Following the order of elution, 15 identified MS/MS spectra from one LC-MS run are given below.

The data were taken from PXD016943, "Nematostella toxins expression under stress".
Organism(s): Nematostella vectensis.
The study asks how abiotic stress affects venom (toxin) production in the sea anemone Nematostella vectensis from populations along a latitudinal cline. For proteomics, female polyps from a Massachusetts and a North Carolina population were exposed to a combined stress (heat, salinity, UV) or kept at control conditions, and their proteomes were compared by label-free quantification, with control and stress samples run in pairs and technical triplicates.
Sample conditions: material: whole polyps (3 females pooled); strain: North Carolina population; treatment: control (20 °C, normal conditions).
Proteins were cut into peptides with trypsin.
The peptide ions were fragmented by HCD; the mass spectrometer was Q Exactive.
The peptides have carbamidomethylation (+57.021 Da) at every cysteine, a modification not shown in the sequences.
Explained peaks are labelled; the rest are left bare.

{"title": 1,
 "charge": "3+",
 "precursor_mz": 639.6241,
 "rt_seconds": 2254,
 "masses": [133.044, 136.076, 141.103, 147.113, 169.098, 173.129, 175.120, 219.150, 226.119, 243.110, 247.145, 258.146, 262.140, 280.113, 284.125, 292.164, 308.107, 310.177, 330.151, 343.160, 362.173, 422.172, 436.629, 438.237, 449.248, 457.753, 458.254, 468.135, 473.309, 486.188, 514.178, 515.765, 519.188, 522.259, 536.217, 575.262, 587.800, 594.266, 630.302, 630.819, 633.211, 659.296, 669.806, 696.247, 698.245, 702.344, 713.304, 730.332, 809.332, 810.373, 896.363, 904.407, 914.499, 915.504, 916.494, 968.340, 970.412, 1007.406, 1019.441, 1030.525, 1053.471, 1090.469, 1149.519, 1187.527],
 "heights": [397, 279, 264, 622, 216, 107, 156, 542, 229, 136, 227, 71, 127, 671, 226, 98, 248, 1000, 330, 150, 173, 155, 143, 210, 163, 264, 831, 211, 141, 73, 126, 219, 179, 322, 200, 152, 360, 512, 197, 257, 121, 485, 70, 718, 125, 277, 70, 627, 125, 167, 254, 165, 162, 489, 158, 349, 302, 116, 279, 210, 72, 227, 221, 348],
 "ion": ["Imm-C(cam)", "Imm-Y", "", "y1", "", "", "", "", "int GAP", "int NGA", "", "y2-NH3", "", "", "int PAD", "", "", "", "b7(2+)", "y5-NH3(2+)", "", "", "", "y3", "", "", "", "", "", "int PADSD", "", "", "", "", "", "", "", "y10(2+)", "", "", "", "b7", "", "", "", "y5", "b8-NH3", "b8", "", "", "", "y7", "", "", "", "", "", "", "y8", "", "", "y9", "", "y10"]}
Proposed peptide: KAAGCNGAPADSDTYYQK
P(correct): 0.90
Could also be: -
Modifications: only the fixed ones | Formula: C80H121N23O30S | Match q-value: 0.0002 | Measured neutral mass: 1915.850 Da

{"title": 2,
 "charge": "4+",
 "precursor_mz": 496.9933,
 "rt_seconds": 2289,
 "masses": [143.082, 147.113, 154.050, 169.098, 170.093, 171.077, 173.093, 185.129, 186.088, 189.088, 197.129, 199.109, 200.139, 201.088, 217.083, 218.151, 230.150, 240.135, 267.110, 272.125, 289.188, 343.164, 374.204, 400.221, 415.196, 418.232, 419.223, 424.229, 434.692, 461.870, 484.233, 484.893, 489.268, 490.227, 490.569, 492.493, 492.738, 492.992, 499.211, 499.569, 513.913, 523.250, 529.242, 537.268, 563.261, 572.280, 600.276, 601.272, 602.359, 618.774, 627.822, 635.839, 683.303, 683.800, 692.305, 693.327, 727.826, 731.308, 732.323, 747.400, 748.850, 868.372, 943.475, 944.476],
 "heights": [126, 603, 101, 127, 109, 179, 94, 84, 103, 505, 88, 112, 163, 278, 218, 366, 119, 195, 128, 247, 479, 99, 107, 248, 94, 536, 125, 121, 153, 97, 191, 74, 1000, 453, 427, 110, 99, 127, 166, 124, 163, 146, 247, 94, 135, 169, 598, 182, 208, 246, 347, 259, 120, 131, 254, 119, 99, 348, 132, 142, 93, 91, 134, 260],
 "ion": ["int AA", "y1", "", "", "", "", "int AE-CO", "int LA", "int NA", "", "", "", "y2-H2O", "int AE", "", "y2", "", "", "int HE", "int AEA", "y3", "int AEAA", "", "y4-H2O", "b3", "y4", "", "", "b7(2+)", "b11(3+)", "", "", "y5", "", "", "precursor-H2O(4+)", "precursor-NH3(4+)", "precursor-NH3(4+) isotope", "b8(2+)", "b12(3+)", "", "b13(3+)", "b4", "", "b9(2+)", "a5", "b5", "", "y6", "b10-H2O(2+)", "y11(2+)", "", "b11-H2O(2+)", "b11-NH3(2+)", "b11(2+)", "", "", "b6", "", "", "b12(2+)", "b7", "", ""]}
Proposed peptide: ERENAMHEKEELAEAAK
P(correct): 0.99
Could also be: -
Modifications: none | Formula: C81H133N25O31S | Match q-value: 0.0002 | Measured neutral mass: 1983.944 Da

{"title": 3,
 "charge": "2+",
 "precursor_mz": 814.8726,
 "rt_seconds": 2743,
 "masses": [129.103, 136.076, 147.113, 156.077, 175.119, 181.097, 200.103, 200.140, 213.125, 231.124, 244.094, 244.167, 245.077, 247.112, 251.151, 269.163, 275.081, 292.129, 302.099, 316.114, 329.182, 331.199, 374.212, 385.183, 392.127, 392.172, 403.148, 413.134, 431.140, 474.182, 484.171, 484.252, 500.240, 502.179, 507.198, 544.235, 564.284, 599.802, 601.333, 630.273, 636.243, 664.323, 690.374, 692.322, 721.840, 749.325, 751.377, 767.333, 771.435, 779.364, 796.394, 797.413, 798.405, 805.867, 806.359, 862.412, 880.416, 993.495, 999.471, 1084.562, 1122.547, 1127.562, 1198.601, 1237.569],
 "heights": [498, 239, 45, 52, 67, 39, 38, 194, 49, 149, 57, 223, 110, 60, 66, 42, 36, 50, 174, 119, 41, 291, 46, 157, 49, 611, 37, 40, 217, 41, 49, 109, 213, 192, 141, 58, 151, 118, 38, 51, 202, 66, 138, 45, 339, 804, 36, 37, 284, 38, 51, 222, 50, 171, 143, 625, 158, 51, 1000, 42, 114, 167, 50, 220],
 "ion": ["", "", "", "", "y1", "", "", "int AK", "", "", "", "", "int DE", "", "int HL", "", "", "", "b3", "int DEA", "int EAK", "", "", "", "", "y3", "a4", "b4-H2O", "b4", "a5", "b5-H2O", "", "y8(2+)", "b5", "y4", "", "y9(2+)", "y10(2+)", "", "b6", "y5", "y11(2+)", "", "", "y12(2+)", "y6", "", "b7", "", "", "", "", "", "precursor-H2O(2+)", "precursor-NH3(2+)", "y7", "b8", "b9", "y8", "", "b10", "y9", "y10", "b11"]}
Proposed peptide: ADDEAKHLLEDCGR
P(correct): 0.99
Could also be: -
Modifications: only the fixed ones | Formula: C65H105N21O26S | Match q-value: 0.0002 | Measured neutral mass: 1627.731 Da

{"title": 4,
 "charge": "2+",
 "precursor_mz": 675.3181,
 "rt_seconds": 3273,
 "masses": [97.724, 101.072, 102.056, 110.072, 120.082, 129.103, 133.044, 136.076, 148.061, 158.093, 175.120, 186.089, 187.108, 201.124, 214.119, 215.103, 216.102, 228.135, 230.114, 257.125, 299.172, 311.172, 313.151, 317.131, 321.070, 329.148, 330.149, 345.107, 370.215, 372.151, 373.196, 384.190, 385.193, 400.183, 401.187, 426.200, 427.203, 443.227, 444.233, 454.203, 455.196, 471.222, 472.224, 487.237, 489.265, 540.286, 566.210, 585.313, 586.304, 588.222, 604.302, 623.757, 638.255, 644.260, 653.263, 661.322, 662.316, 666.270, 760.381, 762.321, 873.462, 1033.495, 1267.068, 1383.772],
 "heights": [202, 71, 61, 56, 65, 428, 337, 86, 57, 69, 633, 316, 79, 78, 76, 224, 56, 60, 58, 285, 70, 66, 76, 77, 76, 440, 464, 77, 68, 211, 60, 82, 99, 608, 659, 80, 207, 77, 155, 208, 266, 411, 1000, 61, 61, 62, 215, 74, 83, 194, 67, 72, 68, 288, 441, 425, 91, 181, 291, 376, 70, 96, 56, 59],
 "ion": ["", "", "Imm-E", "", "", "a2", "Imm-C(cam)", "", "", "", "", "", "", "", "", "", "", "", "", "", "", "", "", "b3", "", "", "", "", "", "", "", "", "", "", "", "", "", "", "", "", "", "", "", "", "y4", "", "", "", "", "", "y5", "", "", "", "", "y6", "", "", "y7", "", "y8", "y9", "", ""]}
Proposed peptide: GVCCLVGDNEVK
P(correct): 0.90
Could also be: -
Modifications: only the fixed ones | Formula: C54H92N16O20S2 | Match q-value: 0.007 | Measured neutral mass: 1348.622 Da

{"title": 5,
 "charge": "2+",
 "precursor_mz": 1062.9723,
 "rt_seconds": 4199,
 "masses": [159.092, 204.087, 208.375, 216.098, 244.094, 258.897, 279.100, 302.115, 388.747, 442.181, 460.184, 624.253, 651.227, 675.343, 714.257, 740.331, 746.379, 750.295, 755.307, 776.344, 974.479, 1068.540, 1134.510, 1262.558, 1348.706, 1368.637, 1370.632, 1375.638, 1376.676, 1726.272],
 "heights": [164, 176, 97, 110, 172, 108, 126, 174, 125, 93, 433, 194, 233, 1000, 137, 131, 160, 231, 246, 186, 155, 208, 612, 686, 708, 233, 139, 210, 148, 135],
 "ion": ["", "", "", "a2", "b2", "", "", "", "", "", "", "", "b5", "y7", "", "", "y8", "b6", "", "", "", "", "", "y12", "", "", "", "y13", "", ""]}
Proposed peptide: NEYEDVIQCNNAPSSGTAR
P(correct): 0.90
Could also be: -
Modifications: only the fixed ones | Formula: C85H133N27O35S | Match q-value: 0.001 | Measured neutral mass: 2123.930 Da

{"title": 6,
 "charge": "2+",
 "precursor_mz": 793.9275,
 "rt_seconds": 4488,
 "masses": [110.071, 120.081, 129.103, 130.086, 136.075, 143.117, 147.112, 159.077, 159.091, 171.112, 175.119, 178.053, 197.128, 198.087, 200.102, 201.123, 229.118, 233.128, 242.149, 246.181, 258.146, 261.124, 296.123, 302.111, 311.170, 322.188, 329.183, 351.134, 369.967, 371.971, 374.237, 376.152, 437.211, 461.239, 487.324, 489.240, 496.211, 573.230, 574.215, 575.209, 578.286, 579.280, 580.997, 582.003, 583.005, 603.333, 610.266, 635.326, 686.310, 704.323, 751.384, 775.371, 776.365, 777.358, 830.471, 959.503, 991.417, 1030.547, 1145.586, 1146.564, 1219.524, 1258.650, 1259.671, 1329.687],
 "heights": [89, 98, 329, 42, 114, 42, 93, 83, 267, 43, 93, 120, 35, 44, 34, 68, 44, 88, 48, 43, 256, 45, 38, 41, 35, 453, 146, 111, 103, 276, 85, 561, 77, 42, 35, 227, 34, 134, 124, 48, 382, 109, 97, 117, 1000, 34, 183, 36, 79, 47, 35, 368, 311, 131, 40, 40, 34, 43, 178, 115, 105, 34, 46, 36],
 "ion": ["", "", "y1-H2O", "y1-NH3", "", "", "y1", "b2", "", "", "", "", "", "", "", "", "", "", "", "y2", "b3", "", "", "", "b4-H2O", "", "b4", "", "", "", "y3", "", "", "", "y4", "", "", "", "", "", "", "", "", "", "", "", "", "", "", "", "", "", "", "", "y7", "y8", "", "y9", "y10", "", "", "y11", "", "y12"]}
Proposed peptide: SAVALDAEQNTIQVK
P(correct): 0.90
Could also be: -
Modifications: none | Formula: C67H115N19O25 | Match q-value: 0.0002 | Measured neutral mass: 1585.840 Da

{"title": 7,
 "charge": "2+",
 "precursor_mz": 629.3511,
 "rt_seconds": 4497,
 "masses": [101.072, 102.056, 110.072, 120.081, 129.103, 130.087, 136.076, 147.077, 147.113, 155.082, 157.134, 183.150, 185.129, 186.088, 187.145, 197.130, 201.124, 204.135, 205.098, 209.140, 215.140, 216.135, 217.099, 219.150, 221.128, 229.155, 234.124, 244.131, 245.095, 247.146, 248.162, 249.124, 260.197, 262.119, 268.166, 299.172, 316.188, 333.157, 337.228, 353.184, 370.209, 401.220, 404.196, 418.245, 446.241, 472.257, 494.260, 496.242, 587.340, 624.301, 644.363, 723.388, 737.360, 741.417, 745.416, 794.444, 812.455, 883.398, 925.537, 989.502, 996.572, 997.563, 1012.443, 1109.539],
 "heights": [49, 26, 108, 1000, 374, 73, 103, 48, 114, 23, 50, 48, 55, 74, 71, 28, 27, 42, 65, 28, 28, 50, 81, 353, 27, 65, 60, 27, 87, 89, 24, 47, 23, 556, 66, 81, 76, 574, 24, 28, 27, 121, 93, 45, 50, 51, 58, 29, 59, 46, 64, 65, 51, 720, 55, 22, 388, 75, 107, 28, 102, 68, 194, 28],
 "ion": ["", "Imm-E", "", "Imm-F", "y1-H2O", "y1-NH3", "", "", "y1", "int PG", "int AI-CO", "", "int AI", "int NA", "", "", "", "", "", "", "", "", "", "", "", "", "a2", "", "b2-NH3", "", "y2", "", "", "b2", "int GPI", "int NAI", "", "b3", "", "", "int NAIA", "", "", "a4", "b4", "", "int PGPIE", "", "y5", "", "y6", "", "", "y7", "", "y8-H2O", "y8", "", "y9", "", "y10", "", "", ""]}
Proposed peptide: FNAIAPGPIETK
P(correct): 0.99
Could also be: -
Modifications: none | Formula: C58H92N14O17 | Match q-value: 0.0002 | Measured neutral mass: 1256.688 Da

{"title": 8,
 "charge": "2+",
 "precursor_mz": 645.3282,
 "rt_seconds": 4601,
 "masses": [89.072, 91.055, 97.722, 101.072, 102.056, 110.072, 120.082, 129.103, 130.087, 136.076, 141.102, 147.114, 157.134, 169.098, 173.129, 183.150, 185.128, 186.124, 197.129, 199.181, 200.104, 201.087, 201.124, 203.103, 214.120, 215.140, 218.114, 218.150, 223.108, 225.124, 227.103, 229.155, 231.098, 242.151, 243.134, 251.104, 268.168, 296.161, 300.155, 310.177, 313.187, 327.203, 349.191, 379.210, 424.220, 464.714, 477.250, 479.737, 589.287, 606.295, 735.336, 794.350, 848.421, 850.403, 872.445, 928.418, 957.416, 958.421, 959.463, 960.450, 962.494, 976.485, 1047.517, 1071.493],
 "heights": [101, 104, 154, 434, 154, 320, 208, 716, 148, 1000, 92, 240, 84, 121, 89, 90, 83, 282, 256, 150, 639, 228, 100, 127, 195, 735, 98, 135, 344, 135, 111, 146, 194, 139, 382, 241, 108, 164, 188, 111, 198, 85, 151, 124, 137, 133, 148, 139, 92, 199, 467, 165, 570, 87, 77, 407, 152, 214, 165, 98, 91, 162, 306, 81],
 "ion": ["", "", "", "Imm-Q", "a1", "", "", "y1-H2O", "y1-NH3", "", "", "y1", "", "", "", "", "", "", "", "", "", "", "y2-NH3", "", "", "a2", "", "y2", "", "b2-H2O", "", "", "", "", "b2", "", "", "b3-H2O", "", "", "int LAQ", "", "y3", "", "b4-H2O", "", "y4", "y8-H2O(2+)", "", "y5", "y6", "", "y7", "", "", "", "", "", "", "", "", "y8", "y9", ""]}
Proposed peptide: ELAQLEEQMAK
P(correct): 0.99
Could also be: -
Modifications: none | Formula: C54H92N14O20S | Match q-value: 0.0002 | Measured neutral mass: 1288.642 Da

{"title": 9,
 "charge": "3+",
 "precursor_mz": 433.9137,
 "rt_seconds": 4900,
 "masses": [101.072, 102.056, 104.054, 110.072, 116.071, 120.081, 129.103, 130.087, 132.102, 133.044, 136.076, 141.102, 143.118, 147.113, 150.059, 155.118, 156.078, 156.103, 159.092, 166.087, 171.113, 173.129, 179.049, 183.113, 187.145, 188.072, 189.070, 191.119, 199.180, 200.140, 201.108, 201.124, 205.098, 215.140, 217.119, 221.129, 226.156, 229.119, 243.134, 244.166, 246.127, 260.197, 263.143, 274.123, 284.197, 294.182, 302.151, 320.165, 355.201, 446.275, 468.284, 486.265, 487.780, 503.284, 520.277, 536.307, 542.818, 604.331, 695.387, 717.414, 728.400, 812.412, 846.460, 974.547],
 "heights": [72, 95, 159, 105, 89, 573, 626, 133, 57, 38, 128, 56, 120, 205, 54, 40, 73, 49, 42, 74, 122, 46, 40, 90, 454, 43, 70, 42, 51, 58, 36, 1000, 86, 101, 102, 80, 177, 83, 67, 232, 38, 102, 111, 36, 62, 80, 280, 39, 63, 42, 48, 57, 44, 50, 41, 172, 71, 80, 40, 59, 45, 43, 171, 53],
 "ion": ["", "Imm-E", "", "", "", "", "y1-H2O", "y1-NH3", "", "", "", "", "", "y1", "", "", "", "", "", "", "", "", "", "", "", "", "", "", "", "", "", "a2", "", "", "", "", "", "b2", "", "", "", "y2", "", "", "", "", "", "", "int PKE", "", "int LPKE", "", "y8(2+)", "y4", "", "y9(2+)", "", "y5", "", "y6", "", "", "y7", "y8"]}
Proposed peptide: DLPKEITNELK
P(correct): 0.99
Could also be: -
Modifications: none | Formula: C57H98N14O20 | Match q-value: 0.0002 | Measured neutral mass: 1298.719 Da

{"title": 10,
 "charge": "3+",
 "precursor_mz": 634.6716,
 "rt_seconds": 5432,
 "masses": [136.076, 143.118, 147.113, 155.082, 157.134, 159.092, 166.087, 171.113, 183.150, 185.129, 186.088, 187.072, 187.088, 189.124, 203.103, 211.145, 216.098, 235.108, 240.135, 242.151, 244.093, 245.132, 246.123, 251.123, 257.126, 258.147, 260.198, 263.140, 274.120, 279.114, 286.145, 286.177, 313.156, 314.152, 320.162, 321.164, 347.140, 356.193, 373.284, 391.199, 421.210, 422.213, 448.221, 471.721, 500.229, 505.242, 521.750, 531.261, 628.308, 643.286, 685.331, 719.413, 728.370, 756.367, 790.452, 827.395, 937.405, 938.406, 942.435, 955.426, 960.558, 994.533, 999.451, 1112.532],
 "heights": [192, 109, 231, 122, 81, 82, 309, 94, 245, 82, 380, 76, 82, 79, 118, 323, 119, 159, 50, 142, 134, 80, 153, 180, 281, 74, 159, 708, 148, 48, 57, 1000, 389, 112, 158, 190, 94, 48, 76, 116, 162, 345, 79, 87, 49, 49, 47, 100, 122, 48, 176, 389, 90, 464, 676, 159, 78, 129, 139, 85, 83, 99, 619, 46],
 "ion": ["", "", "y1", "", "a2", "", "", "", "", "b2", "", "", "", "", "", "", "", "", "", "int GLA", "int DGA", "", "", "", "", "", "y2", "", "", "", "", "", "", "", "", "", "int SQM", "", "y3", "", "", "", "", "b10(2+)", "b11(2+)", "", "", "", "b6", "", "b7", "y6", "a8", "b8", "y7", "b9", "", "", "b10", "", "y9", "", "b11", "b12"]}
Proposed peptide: AIRGDDGAADGLASQMLLK
P(correct): 0.90
Could also be: -
Modifications: none | Formula: C79H136N24O28S | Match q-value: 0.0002 | Measured neutral mass: 1900.993 Da

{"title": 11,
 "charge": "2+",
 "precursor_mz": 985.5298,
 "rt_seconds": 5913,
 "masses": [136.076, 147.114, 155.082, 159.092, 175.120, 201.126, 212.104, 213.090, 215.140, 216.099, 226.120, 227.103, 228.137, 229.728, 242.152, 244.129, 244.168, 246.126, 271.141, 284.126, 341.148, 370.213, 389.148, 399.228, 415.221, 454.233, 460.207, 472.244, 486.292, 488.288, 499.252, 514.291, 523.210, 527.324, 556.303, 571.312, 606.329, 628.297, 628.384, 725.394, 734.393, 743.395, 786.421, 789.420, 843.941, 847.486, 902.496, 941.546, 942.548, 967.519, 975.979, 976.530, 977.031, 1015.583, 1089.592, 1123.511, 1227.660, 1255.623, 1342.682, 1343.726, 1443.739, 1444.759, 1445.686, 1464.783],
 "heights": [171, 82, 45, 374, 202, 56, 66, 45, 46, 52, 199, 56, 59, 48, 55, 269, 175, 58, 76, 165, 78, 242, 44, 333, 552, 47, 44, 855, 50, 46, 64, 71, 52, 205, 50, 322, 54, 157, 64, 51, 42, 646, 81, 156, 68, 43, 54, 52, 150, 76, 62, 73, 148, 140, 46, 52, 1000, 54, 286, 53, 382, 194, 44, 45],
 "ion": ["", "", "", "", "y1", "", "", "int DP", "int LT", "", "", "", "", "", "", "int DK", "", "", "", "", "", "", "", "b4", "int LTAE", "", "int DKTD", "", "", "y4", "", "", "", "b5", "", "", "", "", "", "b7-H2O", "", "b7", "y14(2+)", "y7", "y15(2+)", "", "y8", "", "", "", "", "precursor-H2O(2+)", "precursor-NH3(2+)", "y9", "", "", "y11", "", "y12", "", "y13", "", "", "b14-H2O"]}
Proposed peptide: LGIDKTDPDLLTAEEIAR
P(correct): 0.99
Could also be: -
Modifications: none | Formula: C85H144N22O31 | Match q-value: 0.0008 | Measured neutral mass: 1969.045 Da

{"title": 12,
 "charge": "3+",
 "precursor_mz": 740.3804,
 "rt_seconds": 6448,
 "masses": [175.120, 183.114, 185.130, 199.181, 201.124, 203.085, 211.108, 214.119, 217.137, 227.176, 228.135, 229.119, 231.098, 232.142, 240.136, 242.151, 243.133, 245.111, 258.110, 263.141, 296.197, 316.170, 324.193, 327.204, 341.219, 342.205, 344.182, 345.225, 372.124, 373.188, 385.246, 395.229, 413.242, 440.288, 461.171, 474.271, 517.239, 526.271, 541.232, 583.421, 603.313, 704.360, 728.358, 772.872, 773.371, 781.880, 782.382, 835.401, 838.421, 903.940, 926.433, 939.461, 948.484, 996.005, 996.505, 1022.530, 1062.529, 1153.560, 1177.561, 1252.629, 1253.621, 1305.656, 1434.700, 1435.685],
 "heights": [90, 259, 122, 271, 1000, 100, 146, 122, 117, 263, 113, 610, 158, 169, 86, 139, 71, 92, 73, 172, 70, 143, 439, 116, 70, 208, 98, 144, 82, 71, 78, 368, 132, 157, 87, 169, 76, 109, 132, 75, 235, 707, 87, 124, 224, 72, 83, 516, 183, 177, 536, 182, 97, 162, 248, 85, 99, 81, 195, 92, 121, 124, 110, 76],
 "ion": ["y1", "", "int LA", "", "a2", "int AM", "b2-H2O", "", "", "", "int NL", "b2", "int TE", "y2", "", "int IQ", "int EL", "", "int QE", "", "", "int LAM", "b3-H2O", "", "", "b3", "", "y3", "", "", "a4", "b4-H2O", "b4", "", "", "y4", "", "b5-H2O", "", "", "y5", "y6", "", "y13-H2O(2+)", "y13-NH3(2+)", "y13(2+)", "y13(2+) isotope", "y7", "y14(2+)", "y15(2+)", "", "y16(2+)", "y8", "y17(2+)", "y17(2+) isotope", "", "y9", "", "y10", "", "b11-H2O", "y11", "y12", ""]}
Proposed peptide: EVLAMIQEKDNLMTEELGR
P(correct): 0.99
Could also be: -
Modifications: none | Formula: C93H159N25O33S2 | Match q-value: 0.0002 | Measured neutral mass: 2218.119 Da

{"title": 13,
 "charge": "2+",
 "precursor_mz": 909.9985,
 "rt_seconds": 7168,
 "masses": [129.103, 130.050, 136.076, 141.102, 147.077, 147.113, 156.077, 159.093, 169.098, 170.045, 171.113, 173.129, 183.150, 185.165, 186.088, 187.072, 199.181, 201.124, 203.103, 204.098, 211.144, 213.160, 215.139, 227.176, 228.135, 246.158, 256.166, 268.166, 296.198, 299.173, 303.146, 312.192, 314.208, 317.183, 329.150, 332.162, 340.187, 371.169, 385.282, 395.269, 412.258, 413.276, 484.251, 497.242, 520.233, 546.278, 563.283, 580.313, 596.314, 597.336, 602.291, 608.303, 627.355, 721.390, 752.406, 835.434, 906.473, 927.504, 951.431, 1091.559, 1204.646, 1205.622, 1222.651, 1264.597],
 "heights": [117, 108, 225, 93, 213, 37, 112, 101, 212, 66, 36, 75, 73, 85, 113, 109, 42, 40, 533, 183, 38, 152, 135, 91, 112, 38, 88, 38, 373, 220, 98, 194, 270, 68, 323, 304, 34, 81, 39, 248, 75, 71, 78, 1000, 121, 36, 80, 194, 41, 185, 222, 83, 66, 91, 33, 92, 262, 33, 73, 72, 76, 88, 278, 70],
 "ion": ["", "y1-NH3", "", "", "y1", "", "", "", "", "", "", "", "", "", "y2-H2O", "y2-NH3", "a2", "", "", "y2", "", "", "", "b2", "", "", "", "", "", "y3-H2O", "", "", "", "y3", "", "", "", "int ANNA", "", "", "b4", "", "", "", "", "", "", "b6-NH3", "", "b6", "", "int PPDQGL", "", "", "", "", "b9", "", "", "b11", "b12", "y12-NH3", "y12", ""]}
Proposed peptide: LLANNAPPDQGLINALGQ
P(correct): 0.99
Could also be: -
Modifications: none | Formula: C79H131N23O26 | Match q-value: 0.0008 | Measured neutral mass: 1817.982 Da

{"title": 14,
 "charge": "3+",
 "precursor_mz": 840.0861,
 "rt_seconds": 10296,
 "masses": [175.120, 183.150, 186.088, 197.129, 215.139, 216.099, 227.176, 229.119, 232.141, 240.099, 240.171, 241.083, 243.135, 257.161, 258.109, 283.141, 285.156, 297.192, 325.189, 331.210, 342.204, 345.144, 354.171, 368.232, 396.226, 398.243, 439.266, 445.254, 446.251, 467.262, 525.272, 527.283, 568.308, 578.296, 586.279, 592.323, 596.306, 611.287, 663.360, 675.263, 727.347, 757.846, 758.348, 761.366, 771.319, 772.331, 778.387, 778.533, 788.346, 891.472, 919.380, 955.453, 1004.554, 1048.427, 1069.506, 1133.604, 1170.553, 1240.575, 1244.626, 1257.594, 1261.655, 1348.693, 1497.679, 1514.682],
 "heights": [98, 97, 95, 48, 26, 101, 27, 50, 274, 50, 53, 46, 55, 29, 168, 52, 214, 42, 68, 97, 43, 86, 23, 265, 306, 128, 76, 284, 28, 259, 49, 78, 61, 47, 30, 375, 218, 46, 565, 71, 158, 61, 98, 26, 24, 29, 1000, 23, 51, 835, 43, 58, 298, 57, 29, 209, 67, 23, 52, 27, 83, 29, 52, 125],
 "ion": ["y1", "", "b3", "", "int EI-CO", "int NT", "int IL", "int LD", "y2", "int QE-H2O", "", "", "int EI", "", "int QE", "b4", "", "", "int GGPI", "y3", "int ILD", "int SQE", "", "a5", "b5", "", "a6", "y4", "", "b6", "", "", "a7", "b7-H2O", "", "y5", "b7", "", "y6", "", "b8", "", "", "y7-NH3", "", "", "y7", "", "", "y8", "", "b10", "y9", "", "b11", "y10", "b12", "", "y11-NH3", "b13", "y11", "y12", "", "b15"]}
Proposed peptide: AGGPIAEMLDNTSQEILDAFNVGR
P(correct): 0.99
Could also be: -
Modifications: none | Formula: C107H172N30O38S | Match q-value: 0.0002 | Measured neutral mass: 2517.236 Da

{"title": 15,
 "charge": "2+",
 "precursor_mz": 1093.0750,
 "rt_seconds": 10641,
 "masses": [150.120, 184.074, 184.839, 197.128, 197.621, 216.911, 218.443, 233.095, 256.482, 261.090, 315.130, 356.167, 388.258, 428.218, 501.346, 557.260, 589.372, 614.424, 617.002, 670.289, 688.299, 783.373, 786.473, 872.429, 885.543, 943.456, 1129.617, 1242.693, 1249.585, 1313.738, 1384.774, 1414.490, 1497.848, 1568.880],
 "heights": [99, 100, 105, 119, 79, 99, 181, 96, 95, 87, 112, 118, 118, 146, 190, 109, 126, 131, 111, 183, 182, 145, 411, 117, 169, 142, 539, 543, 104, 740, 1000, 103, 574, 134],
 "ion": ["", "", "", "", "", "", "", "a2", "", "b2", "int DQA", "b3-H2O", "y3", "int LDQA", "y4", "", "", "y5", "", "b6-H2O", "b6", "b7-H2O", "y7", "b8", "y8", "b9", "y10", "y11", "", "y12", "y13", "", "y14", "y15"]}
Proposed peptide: EMLDQALAAIDEVGDILQLK
P(correct): 0.90
Could also be: -
Modifications: none | Formula: C95H161N23O33S | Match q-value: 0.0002 | Measured neutral mass: 2184.135 Da